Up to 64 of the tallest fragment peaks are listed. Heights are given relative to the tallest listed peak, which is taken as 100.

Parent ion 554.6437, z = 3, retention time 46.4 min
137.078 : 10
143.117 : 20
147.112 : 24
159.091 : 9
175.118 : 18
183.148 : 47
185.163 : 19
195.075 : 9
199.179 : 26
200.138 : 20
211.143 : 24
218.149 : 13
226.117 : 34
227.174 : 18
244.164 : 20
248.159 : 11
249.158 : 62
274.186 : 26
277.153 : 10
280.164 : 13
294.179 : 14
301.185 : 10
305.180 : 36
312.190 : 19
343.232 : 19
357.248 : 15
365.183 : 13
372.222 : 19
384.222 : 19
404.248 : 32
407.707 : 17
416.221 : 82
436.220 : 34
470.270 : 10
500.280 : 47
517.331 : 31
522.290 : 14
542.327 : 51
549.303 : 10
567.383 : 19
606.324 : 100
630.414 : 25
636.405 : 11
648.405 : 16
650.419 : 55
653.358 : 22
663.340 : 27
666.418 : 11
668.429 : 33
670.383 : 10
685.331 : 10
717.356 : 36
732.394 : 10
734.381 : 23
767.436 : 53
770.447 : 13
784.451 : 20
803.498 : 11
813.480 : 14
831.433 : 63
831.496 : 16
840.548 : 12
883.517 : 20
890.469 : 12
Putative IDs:
- K(+14.02)LTPITYPQGLAM(+15.99)AK (0.90)
Modifications: methylation on K1 and oxidation on M13; Calculated monoisotopic mass: 1660.9222 Da; Matched intensity: 50%; Backbone bonds with an ion: 11 of 14; Measured neutral mass: 1660.909 Da
Annotation: 147.112 = y1+, 200.138 = y2-H2O+, 218.149 = y2+, 294.179 = int. LTP-H2O, 301.185 = y3-CH4SO+, 312.190 = int. LTP, 357.248 = b3+, 365.183 = y3+, 372.222 = y4-CH4SO+, 384.222 = y8-CH4SO++, 407.707 = y8-NH3++, 416.221 = y8++, 436.220 = y4+, 542.327 = y6-CH4SO+, 549.303 = y5+, 567.383 = b5+, 606.324 = y6+, 650.419 = b6-H2O+, 668.429 = b6+, 670.383 = y7-CH4SO+, 717.356 = y7-NH3+, 734.381 = y7+, 767.436 = y8-CH4SO+, 803.498 = a7+, 813.480 = b7-H2O+, 831.433 = y8+, 831.496 = b7+

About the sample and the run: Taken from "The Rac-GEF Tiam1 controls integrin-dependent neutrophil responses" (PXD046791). The biological material was derived from Mus musculus. Sample details: material: neutrophils; treatment: fMLP; bait GST-Rac1-G15A; extract: GST-Rac1-G15A pull-down, high-pH reversed-phase fractions. Peptides were generated by digestion with trypsin. Measured on Orbitrap Fusion Lumos (HCD).